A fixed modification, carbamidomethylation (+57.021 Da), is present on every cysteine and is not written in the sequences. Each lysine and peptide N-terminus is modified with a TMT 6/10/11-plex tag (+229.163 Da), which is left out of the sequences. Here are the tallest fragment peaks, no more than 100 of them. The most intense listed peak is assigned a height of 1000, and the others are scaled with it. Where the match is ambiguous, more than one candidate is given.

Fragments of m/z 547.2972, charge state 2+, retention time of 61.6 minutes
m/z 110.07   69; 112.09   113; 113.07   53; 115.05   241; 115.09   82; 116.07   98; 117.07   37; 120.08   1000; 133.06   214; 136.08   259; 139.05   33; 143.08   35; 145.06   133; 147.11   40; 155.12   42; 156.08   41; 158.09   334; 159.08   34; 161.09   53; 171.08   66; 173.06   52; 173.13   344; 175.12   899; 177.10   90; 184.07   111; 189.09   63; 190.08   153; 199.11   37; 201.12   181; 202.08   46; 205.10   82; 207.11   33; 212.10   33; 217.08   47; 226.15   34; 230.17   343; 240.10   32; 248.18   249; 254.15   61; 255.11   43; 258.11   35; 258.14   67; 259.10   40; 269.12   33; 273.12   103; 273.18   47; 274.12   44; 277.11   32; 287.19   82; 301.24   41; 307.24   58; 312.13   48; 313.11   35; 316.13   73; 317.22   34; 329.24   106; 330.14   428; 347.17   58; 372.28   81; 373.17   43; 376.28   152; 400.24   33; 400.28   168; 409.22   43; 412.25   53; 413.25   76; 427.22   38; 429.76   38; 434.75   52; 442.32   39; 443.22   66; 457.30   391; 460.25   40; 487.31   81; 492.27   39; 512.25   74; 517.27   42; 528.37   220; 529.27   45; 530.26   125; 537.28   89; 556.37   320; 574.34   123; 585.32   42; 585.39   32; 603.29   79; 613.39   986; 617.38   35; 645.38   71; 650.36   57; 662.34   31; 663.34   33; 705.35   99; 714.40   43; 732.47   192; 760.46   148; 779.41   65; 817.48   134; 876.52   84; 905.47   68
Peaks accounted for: y2 = 133.06, y3 = 190.08, y4 = 277.11, b1 = 287.19, b2 = 400.28, b3 = 457.30, b4 = 556.37, b5 = 613.39, b6 = 760.46, b7 = 817.48, y2-18 = 115.05, y4-18 = 259.10, y5-18 = 316.13, a2 = 372.28, a4 = 528.37, a5 = 585.39, GSG-18 internal = 184.07, GSG internal = 202.08, imm(F) = 120.08, whole tag = 230.17
Proposed sequence: GLGVGFGSGGG
Confidence: almost certain, 99%
Mods: only the fixed ones | Calculated mass: 1092.5767 Da | Mass error: +2.9 ppm | Share of listed intensity explained: 40% | Bond coverage: 9 of 10 | Taxon: Homo sapiens

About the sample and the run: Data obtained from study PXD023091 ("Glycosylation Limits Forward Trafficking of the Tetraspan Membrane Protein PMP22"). In terms of species, the sample is from Homo sapiens. Sample details: strain: HEK293; material: cell lysate; treatment: anti-myc co-immunoprecipitation (PMP22 bait); extract: anti-myc immunoprecipitate; method: TMT 6-plex, MudPIT LC-MS/MS. Proteins were proteolysed with trypsin. Note that fragmentation was by HCD.